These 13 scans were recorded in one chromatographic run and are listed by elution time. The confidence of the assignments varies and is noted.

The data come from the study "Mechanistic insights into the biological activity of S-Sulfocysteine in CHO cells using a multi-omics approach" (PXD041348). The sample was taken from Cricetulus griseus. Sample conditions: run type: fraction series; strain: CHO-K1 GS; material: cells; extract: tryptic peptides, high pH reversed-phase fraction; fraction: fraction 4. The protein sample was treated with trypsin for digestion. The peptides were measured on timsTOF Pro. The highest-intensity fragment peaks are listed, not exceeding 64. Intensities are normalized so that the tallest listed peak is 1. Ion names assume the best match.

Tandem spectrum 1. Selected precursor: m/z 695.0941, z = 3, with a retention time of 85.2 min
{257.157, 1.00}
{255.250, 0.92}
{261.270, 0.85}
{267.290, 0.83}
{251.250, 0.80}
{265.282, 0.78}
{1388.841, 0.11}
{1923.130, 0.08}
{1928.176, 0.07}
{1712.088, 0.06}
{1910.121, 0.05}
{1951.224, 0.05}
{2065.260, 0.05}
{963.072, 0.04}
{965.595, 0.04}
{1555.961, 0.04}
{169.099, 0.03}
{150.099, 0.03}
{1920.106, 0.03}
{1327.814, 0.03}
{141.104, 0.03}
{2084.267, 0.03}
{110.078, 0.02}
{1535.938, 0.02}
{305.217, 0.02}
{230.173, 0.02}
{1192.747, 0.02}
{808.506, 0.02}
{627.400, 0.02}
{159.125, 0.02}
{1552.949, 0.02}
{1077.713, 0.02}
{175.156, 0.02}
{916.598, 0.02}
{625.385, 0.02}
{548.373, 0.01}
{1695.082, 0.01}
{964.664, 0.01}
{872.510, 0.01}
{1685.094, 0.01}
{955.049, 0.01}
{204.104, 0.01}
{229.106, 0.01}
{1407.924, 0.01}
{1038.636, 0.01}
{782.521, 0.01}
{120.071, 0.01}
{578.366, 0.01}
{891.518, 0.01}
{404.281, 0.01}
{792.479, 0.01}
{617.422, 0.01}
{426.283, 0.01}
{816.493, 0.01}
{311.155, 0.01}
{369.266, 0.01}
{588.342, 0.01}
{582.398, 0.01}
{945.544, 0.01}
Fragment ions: 891.518: y6, 369.266: b1++, 426.283: b2++, 1077.713: b4, 1192.747: b5, 1712.088: b7, 1951.224: b10, 1695.082: b7-NH3
Call: [TMTpro]-K[TMTpro]NILDSK[TMTpro]PAAN
Probability: 0.65
Neutral mass: 2082.260 Da

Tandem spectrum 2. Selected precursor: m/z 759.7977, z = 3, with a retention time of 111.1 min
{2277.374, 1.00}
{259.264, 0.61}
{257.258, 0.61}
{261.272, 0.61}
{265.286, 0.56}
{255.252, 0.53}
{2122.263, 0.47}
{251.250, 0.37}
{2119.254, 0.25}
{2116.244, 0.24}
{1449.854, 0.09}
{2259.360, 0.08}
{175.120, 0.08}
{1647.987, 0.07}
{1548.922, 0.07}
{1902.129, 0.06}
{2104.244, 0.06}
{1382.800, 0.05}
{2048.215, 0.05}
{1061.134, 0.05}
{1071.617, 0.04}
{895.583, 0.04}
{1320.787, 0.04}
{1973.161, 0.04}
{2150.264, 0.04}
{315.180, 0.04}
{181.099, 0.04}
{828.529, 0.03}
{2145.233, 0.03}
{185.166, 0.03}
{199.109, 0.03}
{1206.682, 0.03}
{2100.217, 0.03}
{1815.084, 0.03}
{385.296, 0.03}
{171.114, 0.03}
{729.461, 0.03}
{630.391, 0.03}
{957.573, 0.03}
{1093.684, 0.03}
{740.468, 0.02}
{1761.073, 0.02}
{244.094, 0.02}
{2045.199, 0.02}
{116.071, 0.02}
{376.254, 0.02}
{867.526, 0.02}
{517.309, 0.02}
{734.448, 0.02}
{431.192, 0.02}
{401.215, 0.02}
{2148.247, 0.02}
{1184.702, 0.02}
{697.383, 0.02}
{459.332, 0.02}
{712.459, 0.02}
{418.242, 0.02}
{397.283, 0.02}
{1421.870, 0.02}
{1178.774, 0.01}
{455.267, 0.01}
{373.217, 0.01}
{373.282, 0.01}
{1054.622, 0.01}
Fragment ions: 175.120: y1, 418.242: y4, 517.309: y5, 630.391: y6, 729.461: y7, 828.529: y8, 957.573: y9, 1071.617: y10, 1184.702: y11, 1382.800: y13, 1815.084: y14, 1902.129: y15, 376.254: b1, 895.583: b3, 1093.684: b5, 1449.854: b8, 1548.922: b9, 1647.987: b10, 1761.073: b11, 401.215: y4-NH3, 2277.374: prec
Call: [TMTpro]-ASK[TMTpro]PTLNEVVIVSGVR
Probability: 0.90
Intensity explained: 26% | Backbone bonds with an ion: 12 of 15 | Neutral mass: 2276.371 Da | Cleavage: one end was not made by the enzyme

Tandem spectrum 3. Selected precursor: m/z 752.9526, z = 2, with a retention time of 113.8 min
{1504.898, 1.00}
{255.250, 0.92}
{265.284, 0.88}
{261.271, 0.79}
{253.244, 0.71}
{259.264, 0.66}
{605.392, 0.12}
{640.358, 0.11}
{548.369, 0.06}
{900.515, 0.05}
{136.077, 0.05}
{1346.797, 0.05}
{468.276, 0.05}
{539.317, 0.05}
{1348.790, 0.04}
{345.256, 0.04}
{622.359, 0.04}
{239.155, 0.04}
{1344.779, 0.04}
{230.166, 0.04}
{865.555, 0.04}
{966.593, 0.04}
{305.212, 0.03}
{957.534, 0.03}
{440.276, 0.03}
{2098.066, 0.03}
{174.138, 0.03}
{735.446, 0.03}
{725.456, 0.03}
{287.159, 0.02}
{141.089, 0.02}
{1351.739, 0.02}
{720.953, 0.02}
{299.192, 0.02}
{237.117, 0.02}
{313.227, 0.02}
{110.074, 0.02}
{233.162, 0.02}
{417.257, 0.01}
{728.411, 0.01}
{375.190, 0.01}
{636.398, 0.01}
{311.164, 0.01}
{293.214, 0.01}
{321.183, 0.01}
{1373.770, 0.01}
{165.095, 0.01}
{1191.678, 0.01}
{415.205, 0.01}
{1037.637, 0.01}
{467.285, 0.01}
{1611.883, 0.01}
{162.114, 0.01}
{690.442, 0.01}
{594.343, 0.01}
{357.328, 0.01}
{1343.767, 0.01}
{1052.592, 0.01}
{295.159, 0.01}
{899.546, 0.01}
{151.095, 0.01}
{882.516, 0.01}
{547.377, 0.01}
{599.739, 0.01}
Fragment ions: 548.369: y2, 605.392: y3, 865.555: y5, 966.593: y6, 1037.637: y7, 468.276: b1, 539.317: b2, 640.358: b3, 900.515: b5, 957.534: b6, 622.359: b3-H2O, 735.446: b4-H2O, 882.516: b5-H2O, 440.276: a1, 1504.898: prec, 136.077: imm Y, 305.212: intact tag
Call: [TMTpro]-YATLFGPK[TMTpro]
Probability: 0.60
Neutral mass: 1503.891 Da

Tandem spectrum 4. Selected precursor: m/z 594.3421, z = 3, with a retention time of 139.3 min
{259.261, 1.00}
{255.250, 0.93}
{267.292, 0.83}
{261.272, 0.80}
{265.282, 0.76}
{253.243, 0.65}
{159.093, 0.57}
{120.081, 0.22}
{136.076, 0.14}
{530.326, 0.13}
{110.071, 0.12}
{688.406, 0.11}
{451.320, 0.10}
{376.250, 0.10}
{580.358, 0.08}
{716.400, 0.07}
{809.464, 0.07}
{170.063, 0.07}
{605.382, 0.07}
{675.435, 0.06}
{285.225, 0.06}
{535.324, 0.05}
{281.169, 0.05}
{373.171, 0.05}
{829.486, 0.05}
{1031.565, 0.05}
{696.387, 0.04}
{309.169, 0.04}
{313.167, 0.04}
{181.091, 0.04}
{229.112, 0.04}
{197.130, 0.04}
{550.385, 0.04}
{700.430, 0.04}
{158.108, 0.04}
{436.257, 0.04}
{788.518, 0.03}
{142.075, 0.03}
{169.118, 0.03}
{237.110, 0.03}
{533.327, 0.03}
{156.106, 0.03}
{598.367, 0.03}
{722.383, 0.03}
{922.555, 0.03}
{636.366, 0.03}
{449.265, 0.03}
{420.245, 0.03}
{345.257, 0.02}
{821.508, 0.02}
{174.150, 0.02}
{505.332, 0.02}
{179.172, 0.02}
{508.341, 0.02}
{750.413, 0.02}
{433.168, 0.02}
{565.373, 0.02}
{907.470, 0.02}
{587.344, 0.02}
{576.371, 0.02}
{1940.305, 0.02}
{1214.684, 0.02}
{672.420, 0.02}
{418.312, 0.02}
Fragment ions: 451.320: y1, 580.358: y2, 821.508: y4, 533.327: y6++, 376.250: b1, 530.326: b3, 716.400: b4, 829.486: b5, 675.435: y3-H2O, 688.406: a4, 159.093: imm W
Call: [TMTpro]-APGWLMQLEK[TMTpro]
Probability: 0.70
Neutral mass: 1780.004 Da

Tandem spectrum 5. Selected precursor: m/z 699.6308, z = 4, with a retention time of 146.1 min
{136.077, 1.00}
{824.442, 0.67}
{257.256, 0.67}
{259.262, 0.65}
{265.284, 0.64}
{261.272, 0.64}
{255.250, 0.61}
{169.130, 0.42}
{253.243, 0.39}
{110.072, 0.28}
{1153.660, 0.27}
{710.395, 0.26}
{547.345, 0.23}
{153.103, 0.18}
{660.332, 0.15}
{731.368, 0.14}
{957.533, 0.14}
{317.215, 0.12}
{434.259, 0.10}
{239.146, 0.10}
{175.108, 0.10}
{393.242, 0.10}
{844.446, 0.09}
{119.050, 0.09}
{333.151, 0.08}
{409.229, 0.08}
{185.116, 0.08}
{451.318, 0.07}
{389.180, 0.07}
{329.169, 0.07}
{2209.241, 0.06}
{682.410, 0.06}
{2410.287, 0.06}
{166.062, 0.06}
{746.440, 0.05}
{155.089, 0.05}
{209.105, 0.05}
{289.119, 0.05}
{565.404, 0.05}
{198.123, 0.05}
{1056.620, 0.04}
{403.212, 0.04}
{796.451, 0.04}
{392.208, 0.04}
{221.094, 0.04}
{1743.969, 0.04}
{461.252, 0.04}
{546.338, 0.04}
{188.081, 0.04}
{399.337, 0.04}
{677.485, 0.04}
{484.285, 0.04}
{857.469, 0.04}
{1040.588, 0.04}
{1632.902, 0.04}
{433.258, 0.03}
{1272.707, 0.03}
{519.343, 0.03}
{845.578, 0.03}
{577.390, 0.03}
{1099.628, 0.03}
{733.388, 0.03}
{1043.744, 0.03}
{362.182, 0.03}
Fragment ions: 409.229: y3, 660.332: y5, 731.368: y6, 844.446: y7, 957.533: y8, 1056.620: y9, 1153.660: y10, 1743.969: y16, 434.259: b1, 547.345: b2, 710.395: b3, 824.442: b4, 392.208: y3-NH3, 519.343: a2, 682.410: a3, 796.451: a4, 110.072: imm H, 136.077: imm Y
Call: [TMTpro]-ELYNPMALYGSVPVLLAHNPHR
Probability: 0.99
Intensity explained: 37% | Backbone bonds with an ion: 12 of 21 | Neutral mass: 2794.494 Da | Cleavage: one end was not made by the enzyme

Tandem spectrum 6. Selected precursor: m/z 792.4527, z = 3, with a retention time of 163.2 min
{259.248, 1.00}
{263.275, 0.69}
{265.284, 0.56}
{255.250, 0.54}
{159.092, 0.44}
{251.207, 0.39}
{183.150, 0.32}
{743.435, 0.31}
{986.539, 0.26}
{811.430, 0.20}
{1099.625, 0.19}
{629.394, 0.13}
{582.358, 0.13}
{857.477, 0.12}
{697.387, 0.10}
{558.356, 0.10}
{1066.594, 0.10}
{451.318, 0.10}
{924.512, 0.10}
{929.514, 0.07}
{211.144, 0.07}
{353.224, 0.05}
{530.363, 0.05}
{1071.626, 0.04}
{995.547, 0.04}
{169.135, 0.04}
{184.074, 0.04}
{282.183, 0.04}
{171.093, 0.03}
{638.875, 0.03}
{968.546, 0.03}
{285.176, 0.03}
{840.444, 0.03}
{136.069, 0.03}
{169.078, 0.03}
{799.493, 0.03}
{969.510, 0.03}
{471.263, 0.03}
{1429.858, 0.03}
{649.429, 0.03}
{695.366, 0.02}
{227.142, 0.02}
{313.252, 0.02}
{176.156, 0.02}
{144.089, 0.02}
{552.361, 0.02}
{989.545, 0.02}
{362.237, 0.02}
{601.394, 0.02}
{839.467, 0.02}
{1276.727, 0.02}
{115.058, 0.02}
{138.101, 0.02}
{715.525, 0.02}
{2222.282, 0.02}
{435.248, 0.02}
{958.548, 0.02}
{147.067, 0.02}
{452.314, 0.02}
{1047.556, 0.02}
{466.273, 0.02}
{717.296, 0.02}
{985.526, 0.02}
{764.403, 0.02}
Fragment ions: 451.318: y1, 582.358: y2, 697.387: y3, 811.430: y4, 924.512: y5, 995.547: y6, 1066.594: y7, 1276.727: y9, 638.875: y9++, 362.237: b1, 558.356: b3, 629.394: b4, 743.435: b5, 929.514: b6, 986.539: b7, 1099.625: b8, 969.510: b7-NH3, 530.363: a3, 958.548: a7, 1071.626: a8, 282.183: int(PIA), 159.092: imm W
Call: [TMTpro]-GPVANWGLPIAAINDMK[TMTpro]
Probability: 0.99
Intensity explained: 36% | Backbone bonds with an ion: 14 of 16 | Neutral mass: 2374.336 Da | Cleavage: one end was not made by the enzyme

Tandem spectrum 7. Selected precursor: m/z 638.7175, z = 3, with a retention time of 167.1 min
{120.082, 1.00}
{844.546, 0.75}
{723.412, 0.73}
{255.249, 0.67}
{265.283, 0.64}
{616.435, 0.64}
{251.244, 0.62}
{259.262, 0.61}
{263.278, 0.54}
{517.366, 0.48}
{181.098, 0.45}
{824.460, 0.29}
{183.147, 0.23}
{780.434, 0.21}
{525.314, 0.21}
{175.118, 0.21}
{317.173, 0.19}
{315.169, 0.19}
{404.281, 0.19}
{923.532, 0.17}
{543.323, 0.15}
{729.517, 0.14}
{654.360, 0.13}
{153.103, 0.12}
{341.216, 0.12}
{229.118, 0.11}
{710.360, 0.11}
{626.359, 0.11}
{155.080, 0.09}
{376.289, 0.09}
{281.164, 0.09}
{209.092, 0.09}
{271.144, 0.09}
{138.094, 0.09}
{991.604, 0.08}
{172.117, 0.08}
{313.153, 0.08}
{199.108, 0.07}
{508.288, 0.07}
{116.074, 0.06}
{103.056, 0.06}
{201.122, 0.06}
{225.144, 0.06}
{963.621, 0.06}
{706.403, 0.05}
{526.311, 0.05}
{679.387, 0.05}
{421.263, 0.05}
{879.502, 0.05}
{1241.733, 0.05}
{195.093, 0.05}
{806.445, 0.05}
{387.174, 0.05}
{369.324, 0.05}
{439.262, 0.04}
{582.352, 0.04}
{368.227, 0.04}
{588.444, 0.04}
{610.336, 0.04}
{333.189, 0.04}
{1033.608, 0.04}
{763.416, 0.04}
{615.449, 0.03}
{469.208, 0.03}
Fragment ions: 175.118: y1, 333.189: y3, 543.323: y5, 626.359: y6, 723.412: y7, 824.460: y8, 923.532: y9, 404.281: b1, 517.366: b2, 616.435: b3, 729.517: b4, 844.546: b5, 991.604: b6, 525.314: y5-H2O, 806.445: y8-H2O, 376.289: a1, 588.444: a3, 963.621: a6, 153.103: int(PT[Dehydrated]-CO), 181.098: int(PT[Dehydrated]), 199.108: int(TP), 201.122: int(VT), 229.118: int(LD), 120.082: imm F
Call: [TMTpro]-VLVLDFVTPT[Dehydrated]PLGTR
Probability: 0.45
Other possibilities: [TMTpro]-VLVLDFVTPTPLGT[Dehydrated]R (0.35)
These differ only in where the modification sits.
Neutral mass: 1913.131 Da

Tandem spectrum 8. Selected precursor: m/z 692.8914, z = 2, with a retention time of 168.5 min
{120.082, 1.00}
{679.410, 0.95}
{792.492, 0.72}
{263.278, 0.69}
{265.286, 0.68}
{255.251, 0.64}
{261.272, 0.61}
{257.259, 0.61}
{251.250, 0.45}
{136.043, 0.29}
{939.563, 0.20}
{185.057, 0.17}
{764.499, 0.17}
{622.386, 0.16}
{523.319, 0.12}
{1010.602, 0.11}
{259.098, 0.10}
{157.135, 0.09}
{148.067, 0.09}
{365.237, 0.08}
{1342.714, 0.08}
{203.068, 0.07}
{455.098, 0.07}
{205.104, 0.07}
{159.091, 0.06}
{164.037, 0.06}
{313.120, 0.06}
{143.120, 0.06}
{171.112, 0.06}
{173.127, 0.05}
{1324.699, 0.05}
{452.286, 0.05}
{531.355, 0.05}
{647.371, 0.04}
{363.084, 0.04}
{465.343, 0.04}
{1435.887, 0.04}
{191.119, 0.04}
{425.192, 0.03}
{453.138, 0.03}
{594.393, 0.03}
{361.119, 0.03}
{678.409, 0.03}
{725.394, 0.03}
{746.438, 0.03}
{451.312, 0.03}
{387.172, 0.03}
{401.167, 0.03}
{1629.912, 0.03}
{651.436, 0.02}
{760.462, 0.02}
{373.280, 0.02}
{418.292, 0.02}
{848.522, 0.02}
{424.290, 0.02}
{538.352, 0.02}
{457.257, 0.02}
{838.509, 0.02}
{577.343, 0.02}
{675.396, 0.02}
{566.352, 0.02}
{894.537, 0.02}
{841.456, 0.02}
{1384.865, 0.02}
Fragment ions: 452.286: b1, 523.319: b2, 622.386: b3, 679.410: b4, 792.492: b5, 939.563: b6, 1010.602: b7, 424.290: a1, 594.393: a3, 764.499: a5, 120.082: imm F
Call: [TMTpro]-FAVGIFAINE
Probability: 0.98
Intensity explained: 37% | Backbone bonds with an ion: 7 of 9 | Neutral mass: 1383.768 Da | Cleavage: one end was not made by the enzyme

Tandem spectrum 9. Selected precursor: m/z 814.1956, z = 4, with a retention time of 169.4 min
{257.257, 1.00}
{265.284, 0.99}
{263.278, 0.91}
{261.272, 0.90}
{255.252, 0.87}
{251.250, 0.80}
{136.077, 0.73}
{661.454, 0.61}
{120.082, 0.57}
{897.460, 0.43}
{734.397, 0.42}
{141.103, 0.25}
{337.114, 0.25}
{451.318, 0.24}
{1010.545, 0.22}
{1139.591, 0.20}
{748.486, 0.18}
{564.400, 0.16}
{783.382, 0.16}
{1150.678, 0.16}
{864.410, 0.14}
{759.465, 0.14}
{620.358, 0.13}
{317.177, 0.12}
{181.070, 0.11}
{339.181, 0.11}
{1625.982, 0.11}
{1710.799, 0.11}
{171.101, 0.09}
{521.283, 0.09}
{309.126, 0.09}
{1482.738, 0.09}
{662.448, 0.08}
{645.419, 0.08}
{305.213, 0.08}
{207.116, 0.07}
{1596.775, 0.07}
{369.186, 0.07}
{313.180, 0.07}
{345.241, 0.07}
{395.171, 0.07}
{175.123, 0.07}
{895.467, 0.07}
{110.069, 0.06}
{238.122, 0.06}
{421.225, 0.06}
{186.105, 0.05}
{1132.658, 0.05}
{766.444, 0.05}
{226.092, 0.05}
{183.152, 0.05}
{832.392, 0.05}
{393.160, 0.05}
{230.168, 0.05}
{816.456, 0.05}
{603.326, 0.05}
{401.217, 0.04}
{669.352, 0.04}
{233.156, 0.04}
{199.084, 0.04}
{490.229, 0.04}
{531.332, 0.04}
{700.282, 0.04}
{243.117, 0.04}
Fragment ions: 451.318: y1, 564.400: y2, 661.454: y3, 748.486: y4, 1150.678: y8, 521.283: b2, 620.358: b3, 734.397: b4, 897.460: b5, 1010.545: b6, 1139.591: b7, 1482.738: b10, 1596.775: b11, 1132.658: y8-H2O, 1710.799: b12-NH3, 393.160: int(NMF), 490.229: int(PASFS), 120.082: imm F, 136.077: imm Y, 305.213: intact tag
Call: [TMTpro]-ESVNYLESQQNMFLIPASFSPLK[TMTpro] with an M+3 precursor
Probability: 0.99
Intensity explained: 35% | Backbone bonds with an ion: 13 of 22 | Neutral mass: 3252.753 Da (M+3 peak)

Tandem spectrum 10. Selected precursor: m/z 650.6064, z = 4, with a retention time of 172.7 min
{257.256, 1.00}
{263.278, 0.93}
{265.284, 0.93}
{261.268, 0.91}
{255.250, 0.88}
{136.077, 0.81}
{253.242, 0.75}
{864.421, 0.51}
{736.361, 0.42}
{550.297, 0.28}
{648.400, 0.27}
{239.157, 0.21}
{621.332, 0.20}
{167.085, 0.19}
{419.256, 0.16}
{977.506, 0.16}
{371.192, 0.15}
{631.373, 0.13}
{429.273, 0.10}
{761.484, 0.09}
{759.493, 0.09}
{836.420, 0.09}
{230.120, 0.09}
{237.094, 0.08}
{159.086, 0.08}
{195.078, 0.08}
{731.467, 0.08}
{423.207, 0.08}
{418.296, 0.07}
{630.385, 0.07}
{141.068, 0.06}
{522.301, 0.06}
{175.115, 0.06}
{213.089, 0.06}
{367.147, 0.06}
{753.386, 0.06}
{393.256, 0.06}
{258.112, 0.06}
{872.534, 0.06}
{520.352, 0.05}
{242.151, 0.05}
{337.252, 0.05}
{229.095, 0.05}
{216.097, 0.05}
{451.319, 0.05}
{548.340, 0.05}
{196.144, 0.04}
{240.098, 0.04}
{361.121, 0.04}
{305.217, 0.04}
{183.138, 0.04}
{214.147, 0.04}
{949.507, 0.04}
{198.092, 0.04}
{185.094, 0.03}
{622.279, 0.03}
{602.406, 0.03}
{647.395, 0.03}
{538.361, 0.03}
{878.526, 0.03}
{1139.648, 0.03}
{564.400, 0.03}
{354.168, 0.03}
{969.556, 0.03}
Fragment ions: 451.319: y1, 648.400: y3, 761.484: y4, 1139.648: y7, 419.256: b1, 550.297: b2, 621.332: b3, 736.361: b4, 864.421: b5, 977.506: b6, 630.385: y3-H2O, 631.373: y3-NH3, 522.301: a2, 836.420: a5, 949.507: a6, 371.192: int(IQE), 136.077: imm Y, 305.217: intact tag
Call: [TMTpro]-NMADQIIQEIYSQIQS[Dehydrated]K[TMTpro]
Probability: 0.85
Intensity explained: 31% | Backbone bonds with an ion: 10 of 16 | Neutral mass: 2598.396 Da

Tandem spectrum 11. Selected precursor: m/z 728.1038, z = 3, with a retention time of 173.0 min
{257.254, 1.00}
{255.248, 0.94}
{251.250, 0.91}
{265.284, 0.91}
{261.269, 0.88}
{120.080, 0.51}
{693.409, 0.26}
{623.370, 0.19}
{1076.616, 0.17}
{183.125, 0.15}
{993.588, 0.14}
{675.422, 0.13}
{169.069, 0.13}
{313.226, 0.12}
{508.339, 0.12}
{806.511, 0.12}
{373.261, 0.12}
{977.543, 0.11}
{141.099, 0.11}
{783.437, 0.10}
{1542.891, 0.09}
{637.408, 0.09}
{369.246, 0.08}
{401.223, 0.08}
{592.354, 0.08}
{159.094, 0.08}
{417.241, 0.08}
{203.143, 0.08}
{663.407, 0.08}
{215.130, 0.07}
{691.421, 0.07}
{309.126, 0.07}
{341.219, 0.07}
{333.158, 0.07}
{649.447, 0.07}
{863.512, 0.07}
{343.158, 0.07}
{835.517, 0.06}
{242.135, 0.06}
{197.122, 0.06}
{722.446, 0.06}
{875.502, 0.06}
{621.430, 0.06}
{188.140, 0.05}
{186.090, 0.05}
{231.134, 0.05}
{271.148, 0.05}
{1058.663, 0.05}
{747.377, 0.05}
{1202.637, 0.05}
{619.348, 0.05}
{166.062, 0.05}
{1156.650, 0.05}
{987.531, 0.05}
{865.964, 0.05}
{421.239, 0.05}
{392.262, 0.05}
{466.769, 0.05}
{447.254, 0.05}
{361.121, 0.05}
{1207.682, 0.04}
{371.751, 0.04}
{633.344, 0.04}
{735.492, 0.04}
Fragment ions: 508.339: y2, 623.370: y3, 722.446: y4, 835.517: y5, 993.588: y7, 592.354: b3, 693.409: b4, 863.512: b6, 977.543: b7, 1076.616: b8, 1542.891: b13-NH3
Call: [TMTpro]-SLSTLGNVISALVDGK[TMTpro]
Probability: 0.90
Intensity explained: 14% | Backbone bonds with an ion: 10 of 15 | Neutral mass: 2181.290 Da | Cleavage: one end was not made by the enzyme

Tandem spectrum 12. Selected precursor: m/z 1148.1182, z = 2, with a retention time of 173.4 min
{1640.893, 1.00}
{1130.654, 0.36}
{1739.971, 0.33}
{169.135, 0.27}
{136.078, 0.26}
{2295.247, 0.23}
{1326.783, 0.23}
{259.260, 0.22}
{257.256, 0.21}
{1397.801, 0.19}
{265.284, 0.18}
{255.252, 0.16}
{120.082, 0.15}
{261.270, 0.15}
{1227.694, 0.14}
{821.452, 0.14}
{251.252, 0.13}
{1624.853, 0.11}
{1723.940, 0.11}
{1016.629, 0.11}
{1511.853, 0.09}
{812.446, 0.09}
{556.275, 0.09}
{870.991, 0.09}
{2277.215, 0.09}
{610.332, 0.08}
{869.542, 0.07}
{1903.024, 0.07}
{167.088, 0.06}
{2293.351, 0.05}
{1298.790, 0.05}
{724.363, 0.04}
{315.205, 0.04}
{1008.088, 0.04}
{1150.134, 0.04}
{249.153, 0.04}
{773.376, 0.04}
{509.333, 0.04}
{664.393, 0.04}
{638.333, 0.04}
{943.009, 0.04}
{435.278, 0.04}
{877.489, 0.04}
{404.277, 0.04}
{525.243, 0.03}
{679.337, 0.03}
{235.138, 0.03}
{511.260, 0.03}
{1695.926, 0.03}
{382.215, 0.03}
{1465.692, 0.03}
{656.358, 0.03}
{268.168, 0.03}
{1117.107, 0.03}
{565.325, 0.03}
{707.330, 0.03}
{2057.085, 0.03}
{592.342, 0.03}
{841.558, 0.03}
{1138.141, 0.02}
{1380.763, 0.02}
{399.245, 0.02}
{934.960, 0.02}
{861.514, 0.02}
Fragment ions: 556.275: y4, 404.277: b1, 869.542: b6, 1016.629: b7, 1130.654: b8, 1227.694: b9, 1326.783: b10, 1397.801: b11, 1511.853: b12, 1640.893: b13, 1739.971: b14, 1903.024: b15, 1380.763: b11-NH3, 120.082: imm F, 136.078: imm Y
Call: [TMTpro]-VTGPPIFNPVANEVYLNF
Probability: 0.99
Intensity explained: 48% | Backbone bonds with an ion: 11 of 17 | Neutral mass: 2294.222 Da | Cleavage: one end was not made by the enzyme

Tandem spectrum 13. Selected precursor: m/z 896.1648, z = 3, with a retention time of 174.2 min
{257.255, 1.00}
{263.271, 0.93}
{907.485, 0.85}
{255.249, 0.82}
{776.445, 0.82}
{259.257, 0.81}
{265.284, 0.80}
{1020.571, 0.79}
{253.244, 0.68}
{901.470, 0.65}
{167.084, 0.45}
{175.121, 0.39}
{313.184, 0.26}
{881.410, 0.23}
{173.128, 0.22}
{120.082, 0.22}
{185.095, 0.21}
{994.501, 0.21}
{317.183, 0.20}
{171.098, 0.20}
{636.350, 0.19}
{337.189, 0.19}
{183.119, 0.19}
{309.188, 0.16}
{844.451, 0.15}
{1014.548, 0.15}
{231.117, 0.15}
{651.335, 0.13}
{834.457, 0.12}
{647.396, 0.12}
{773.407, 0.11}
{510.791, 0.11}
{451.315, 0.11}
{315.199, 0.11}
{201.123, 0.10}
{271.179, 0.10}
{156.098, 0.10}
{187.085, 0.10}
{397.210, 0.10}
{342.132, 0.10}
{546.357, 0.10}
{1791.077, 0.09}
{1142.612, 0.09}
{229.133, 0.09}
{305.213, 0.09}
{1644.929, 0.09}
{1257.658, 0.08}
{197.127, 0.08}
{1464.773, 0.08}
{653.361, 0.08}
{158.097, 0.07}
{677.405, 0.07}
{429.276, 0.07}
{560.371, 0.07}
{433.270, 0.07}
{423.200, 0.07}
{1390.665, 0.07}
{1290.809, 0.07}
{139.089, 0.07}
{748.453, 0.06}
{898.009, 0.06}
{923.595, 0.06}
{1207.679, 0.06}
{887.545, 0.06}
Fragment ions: 175.121: y1, 773.407: y7, 844.451: y8, 901.470: y9, 1014.548: y10, 1142.612: y11, 433.270: b1, 546.357: b2, 647.396: b3, 776.445: b4, 907.485: b5, 1020.571: b6, 271.179: y2-NH3, 748.453: a4, 653.361: int(PSILNQ), 305.213: intact tag
Call: [TMTpro]-QLTEMLPSILNQLGADSLT[Dehydrated]SLR
Probability: 0.35
Other possibilities: [TMTpro]-QLTEMLPSILNQLGADSLTS[Dehydrated]LR (0.20); [TMTpro]-QLTEMLPSILNQLGADS[Dehydrated]LTSLR (0.20); [TMTpro]-QLTEMLPSILNQLGAD[Dehydrated]SLTSLR (0.15)
These differ only in where the modification sits.
Neutral mass: 2685.473 Da